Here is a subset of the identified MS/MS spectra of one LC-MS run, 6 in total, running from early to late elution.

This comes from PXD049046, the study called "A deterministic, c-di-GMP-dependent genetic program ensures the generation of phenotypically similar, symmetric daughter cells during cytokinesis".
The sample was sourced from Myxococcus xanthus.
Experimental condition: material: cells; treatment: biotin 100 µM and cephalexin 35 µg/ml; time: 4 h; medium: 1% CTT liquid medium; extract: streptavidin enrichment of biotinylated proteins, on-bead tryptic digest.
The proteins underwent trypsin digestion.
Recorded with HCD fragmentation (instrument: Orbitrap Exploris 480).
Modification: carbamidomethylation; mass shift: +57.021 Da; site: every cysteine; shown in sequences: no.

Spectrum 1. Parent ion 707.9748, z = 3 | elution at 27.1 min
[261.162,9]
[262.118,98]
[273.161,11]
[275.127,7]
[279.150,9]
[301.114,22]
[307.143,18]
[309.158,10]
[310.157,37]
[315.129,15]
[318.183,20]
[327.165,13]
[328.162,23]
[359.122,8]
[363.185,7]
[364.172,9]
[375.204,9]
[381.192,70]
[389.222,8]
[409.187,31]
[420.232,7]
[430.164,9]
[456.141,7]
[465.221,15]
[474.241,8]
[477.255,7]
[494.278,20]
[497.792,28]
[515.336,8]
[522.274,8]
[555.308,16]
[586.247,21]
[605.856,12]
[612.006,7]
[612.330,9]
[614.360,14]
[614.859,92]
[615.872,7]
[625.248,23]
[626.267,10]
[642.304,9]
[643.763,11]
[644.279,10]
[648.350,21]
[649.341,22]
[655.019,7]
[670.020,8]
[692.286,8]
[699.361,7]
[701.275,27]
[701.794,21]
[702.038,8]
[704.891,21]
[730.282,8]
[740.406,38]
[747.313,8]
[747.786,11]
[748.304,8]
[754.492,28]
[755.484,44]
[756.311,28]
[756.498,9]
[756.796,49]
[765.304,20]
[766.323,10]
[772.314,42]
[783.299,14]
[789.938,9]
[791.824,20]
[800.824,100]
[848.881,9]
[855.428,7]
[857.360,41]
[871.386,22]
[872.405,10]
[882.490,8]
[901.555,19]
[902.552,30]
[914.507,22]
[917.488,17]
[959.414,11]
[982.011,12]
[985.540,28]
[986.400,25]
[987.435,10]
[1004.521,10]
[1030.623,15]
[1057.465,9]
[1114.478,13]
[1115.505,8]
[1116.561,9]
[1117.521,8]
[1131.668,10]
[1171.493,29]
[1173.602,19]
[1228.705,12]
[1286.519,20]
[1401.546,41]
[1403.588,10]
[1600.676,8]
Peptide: GFGFIAQDDGGADVFCHHTA [confident, 99%]
Calculated monoisotopic mass: 2120.9010 Da
What each peak is: y15²⁺ (800.824) | b3 (262.118) | a4 (381.192) | y14-NH3²⁺ (756.796) | y6 (772.314) | y13 (1401.546) | y16²⁺ (857.360) | y3-H2O (310.157) | b4 (409.187) | y11 (1171.493) | y14-H2O²⁺ (756.311) | y13²⁺ (701.275) | y8 (986.400) | y5 (625.248) | y3 (328.162) | int(DGGA) (301.114) | y7 (871.386) | y11²⁺ (586.247) | int(GFI) (318.183) | a5 (494.278) | y14²⁺ (765.304) | y12 (1286.519) | y15-H2O²⁺ (791.824) | y4 (465.221) | int(AQD) (315.129) | y10 (1114.478) | y12²⁺ (643.763) | y18²⁺ (959.414) | y9 (1057.465) | int(FI) (261.162) | b5 (522.274) | int(QDD) (359.122) | int(HH) (275.127)

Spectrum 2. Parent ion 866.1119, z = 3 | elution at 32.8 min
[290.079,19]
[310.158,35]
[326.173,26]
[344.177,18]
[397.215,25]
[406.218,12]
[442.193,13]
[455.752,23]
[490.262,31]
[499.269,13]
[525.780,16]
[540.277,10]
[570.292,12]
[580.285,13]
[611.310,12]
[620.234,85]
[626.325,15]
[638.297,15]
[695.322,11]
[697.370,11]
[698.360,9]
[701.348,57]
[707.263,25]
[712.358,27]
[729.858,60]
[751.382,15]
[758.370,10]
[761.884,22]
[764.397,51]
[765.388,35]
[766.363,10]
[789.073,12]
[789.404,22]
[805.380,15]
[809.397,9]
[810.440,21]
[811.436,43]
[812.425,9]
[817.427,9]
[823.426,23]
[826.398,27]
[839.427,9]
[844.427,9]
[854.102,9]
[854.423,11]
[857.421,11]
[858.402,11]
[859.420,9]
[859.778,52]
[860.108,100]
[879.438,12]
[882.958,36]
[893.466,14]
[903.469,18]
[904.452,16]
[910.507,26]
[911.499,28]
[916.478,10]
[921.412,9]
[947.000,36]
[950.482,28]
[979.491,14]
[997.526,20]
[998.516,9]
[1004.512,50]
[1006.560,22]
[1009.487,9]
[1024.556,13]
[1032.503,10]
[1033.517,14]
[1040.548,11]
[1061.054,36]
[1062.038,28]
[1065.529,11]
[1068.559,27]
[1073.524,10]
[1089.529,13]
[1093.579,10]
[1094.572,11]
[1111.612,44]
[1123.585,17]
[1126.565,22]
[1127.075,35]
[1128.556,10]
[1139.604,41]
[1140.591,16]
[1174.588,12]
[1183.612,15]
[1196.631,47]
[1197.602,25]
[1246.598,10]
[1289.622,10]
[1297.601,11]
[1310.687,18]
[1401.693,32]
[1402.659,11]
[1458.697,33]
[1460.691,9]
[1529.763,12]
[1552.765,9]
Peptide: ETLMLDKLETPEQSIMEIYRR via the M+1 peak [probable, 90%]
Calculated monoisotopic mass: 2594.3084 Da
What each peak is: prec-NH3³⁺ (860.108) | prec-H2O³⁺ (859.778) | y16²⁺ (1004.512) | y17²⁺ (1061.054) | y14²⁺ (882.958) | y15²⁺ (947.000) | y18²⁺ iso1 (1127.075) | y13²⁺ (826.398) | b3-H2O (326.173) | y18²⁺ (1126.565) | y19³⁺ iso1 (789.404) | y12²⁺ (761.884) | b3 (344.177) | y8-NH3²⁺ (525.780) | y18³⁺ (751.382) | int(PEQS) (442.193) | b10 (1174.588) | b5-H2O (570.292) | y19³⁺ (789.073)

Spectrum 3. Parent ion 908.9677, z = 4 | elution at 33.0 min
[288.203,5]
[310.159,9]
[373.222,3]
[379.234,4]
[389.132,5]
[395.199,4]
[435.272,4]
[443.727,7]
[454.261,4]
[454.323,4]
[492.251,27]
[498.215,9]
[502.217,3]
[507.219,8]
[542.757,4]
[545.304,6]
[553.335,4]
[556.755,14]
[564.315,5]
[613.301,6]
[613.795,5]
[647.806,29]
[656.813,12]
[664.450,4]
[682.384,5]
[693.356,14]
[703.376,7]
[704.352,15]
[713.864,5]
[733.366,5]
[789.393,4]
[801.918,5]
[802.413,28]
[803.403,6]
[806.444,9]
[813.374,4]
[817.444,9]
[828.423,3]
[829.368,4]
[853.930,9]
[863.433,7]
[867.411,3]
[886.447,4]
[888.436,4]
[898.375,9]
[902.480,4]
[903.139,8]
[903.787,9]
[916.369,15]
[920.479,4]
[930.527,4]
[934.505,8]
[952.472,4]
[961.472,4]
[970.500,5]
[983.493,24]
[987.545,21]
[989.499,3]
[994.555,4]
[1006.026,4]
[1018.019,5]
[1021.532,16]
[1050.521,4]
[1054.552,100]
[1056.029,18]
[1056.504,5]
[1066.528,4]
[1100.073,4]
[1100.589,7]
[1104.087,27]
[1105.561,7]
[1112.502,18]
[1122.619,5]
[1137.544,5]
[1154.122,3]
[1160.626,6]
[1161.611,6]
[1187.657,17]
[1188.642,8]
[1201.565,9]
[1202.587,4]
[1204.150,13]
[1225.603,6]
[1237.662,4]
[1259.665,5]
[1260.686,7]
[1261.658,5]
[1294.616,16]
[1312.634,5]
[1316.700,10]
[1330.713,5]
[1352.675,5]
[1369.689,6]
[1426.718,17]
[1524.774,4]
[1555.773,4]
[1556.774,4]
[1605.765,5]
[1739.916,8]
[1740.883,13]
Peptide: EFTHADQSPVLSIVPATLAVEPKPDSEIDAEGLR via the M+1 peak [probable, 90%]
Calculated monoisotopic mass: 3630.8417 Da
What each peak is: y20²⁺ (1054.552) | b12-H2O²⁺ (647.806) | b15-H2O²⁺ (802.413) | y21²⁺ (1104.087) | b10 (1112.502) | y13 (1426.718) | b12-H2O (1294.616) | b8 (916.369) | b13-H2O²⁺ (704.352) | b10²⁺ (556.755) | y23²⁺ (1204.150) | b12²⁺ (656.813) | b9-H2O²⁺ (498.215) | y11 (1201.565) | b8-H2O (898.375) | b9²⁺ (507.219) | y24²⁺ (1260.686) | y20³⁺ (703.376) | y16²⁺ (863.433) | b11²⁺ (613.301) | b11 (1225.603) | y22²⁺ (1160.626) | y5 (545.304) | b12 (1312.634) | y13²⁺ (713.864) | y2 (288.203) | y18²⁺ (970.500) | y14 iso1 (1556.774) | b14 (1524.774) | int(PATLAV) (553.335) | y19²⁺ (1006.026) | y14 (1555.773) | b17-H2O²⁺ (888.436) | y9 (989.499)

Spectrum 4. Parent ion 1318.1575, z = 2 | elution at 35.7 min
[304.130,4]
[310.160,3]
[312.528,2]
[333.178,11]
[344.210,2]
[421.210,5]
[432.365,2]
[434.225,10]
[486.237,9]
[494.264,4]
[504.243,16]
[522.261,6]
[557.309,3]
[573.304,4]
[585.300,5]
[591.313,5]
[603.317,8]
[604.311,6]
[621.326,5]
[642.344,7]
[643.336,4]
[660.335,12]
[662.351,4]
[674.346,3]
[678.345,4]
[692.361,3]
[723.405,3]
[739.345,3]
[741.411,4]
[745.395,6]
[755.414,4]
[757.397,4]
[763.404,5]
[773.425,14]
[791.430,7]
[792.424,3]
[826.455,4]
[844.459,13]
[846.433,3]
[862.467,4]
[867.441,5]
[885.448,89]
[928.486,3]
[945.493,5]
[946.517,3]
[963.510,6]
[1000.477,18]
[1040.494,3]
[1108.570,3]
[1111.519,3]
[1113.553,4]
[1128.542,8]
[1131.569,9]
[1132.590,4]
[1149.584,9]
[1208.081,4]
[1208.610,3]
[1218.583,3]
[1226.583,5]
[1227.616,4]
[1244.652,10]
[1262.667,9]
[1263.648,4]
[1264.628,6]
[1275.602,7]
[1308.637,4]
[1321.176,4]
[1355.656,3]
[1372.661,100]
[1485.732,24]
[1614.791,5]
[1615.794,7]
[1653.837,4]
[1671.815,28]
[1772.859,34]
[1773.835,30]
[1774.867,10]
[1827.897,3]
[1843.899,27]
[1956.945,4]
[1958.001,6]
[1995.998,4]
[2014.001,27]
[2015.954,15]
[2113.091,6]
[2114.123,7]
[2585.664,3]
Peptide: TVSSFVGLATGELPFQDPK[+226.0776]TGEK via the M+1 peak [probable, 90%]
Calculated monoisotopic mass: 2633.3047 Da
What each peak is: y10 (1372.661) | y6 (885.448) | y14 (1772.859) | y13 (1671.815) | y15 (1843.899) | y17 (2014.001) | y11 (1485.732) | y7 (1000.477) | b5-H2O (504.243) | b8-H2O (773.425) | b9-H2O (844.459) | b7-H2O (660.335) | y3 (333.178) | y4 (434.225) | b13-H2O (1244.652) | b12 (1149.584) | b12-H2O (1131.569) | b13 (1262.667) | b6-H2O (603.317) | y8 (1128.542) | b8 (791.430) | y12 iso1 (1615.794) | y9 (1275.602) | b10 (963.510) | y18 (2113.091) | b5 (522.261) | b6 (621.326) | y12 (1614.791) | y6-H2O (867.441) | b10-H2O (945.493) | int(VSSF) (421.210) | a5 (494.264) | b9 (862.467) | b7 (678.345) | y17-H2O (1995.998) | y21-H2O²⁺ (1208.610) | y8-NH3 (1111.519) | int(PK[+226.0776]TGE) (739.345)

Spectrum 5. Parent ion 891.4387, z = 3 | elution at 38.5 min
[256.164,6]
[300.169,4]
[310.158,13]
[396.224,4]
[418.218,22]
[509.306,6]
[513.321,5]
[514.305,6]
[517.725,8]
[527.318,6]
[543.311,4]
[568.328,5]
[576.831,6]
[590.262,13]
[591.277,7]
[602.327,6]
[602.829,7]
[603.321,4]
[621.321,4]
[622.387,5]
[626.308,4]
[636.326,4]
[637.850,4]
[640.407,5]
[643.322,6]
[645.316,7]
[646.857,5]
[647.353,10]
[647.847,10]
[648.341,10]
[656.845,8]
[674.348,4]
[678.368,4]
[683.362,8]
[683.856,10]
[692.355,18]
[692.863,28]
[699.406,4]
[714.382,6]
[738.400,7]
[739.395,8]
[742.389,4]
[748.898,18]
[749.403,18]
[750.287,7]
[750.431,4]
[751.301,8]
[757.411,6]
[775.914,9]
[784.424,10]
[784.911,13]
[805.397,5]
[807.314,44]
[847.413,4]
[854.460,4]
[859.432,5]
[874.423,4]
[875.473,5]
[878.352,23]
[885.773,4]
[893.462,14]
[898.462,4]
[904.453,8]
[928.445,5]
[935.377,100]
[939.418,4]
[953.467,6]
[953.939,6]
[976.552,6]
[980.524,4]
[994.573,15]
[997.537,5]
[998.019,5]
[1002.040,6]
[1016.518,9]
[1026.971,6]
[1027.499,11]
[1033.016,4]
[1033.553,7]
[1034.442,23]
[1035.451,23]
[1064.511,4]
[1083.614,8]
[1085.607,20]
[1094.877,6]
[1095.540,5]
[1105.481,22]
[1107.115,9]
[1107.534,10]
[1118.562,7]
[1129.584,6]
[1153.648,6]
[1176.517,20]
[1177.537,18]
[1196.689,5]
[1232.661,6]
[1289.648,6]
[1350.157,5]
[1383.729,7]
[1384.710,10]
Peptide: AALGTLLK[+226.0776]GTCALAAVGAGCGDGWR [probable, 90%]
Calculated monoisotopic mass: 2671.3033 Da
What each peak is: y9 (935.377) | y7 (807.314) | b12²⁺ iso1 (692.863) | y10 iso1 (1035.451) | y10 (1034.442) | y8 (878.352) | y11 (1105.481) | y3 (418.218) | y12 (1176.517) | b13²⁺ iso1 (749.403) | b12²⁺ (692.355) | b13²⁺ (748.898) | b8 (994.573) | y5 (590.262) | b14²⁺ (784.424) | b12-NH3²⁺ (683.856) | b14-NH3²⁺ (775.914) | b12-H2O²⁺ (683.362) | b11²⁺ (656.845) | y10²⁺ (517.725) | y13²⁺ (645.316) | b12 (1383.729) | y6 (750.287) | b8-H2O (976.552) | b3 (256.164) | b6 (527.318) | b6-H2O (509.306) | b10²⁺ (576.831) | b7-H2O (622.387) | b7 (640.407) | y19-H2O²⁺ (1064.511) | b20-H2O²⁺ (1033.016) | prec-NH3³⁺ (885.773) | b5-H2O (396.224)

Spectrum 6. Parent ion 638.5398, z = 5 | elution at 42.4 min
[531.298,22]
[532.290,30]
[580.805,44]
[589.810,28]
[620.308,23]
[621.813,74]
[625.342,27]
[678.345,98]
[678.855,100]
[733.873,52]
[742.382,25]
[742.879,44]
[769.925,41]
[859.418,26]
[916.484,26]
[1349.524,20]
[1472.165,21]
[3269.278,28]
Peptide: KMSALLGNTKPGASLSFQLYQDVKDAFTR via the M+2 peak [probable, 90%]
Calculated monoisotopic mass: 3185.6543 Da
What each peak is: b14²⁺ (678.855) | y11²⁺ (678.345) | y10²⁺ (621.813) | y12-NH3²⁺ (733.873) | y12²⁺ iso1 (742.879) | b16-H2O²⁺ (769.925) | b9 (916.484) | y14²⁺ (859.418) | y12²⁺ (742.382) | b5 (531.298)